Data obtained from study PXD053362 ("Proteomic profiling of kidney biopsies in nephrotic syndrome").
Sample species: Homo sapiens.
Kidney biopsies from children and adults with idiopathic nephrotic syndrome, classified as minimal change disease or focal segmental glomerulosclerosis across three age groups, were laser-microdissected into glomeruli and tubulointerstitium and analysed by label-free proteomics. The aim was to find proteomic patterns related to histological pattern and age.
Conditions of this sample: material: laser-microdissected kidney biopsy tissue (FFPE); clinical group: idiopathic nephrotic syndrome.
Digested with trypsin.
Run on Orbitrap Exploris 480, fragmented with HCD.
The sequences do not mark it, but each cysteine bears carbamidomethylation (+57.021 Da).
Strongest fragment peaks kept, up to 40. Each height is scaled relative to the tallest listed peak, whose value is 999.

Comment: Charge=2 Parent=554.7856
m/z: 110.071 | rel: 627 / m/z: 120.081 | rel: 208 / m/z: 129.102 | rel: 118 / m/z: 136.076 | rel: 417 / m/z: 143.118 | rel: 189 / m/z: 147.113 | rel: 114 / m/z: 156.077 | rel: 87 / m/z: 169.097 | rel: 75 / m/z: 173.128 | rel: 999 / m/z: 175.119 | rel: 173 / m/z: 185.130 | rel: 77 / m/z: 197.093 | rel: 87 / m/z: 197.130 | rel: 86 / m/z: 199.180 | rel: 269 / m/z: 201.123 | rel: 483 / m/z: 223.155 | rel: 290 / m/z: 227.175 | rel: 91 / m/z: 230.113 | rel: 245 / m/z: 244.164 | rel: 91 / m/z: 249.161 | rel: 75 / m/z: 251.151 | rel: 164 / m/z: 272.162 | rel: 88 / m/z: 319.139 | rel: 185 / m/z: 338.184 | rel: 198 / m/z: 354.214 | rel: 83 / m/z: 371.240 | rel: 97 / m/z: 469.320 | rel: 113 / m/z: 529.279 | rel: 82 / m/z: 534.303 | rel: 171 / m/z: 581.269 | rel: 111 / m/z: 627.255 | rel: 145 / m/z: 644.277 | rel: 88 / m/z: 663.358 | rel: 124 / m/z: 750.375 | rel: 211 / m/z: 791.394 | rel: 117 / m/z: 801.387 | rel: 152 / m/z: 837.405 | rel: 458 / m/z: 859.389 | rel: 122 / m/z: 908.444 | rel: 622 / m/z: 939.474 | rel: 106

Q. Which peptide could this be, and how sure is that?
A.
1. SLASSEYPVR | 0.99

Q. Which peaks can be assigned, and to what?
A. {"136.076": "imm Y", "173.128": "a2", "175.119": "y1", "185.130": "int LA", "201.123": "b2", "244.164": "a3", "272.162": "b3", "354.214": "y3-17", "371.240": "y3", "534.303": "y4", "750.375": "y6", "837.405": "y7", "908.444": "y8"}